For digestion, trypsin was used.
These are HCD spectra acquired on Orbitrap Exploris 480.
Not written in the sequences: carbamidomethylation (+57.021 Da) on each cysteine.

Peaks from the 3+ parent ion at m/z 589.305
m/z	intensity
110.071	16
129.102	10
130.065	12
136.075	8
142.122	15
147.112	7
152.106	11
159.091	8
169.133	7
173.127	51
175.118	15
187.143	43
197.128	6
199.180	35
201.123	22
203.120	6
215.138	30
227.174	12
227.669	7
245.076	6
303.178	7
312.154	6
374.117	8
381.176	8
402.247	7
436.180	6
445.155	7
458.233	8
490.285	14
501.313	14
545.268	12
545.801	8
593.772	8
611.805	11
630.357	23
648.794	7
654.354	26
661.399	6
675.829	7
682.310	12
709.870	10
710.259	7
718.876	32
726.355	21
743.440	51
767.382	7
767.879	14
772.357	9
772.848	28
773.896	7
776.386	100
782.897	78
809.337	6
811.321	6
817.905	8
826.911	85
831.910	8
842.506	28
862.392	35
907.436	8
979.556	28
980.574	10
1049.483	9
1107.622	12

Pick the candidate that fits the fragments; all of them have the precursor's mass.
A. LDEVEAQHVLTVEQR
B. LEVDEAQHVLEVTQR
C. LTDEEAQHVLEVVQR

Best fit: C

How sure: 99%
Labelled peaks: 776.386 (y13(2+)), 826.911 (y14(2+)), 743.440 (y6), 187.143 (a2), 718.876 (y12(2+)), 215.138 (b2), 842.506 (y7), 979.556 (y8), 654.354 (y11(2+)), 630.357 (y5), 110.071 (H immonium), 175.118 (y1), 490.285 (y8(2+)), 501.313 (y4), 767.879 (y13-17(2+)), 1107.622 (y9), 709.870 (y12-18(2+)), 817.905 (y14-18(2+)), 374.117 (int DEE), 545.801 (y9-17(2+)), 402.247 (y3), 445.155 (int DEEA), 303.178 (y2), 767.382 (y13-18(2+)), 197.128 (b2-18), 245.076 (int DE), 312.154 (b3-18)